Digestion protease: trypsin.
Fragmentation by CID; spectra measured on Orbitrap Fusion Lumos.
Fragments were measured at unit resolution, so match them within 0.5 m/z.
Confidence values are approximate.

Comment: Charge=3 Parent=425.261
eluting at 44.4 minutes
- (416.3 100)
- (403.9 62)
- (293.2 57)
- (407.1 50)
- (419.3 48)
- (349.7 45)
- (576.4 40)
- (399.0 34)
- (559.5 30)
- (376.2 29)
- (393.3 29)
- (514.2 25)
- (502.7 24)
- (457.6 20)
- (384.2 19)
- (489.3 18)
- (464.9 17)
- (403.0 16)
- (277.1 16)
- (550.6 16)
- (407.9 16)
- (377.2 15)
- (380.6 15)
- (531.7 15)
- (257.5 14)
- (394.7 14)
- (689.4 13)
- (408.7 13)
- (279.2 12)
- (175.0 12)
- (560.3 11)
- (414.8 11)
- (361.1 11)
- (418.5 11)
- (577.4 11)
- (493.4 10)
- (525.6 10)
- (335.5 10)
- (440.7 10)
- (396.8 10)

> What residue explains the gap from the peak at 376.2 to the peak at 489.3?
The interval measures 113.1 and matches leucine or isoleucine (L/I), residue mass 113.1.

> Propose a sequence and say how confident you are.
  (tmt)-M(ox)HALSLK(tmt) (confidence 0.99)

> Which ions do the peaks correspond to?
376.2	y1
489.3	y2
576.4	y3
689.4	y4
514.2	b2
293.2	b3++
349.7	b4++
393.3	b5++
384.2	b5-H2O++
419.3	p-H2O+++
577.4	y3 iso1

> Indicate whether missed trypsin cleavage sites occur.
Missed cleavages: none.

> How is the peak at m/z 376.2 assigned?
m/z 376.2 is y1: the last residue (K), charge 1+.

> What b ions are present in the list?
b2, b3, b4 and b5.

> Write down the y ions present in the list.
y1, y2, y3 and y4.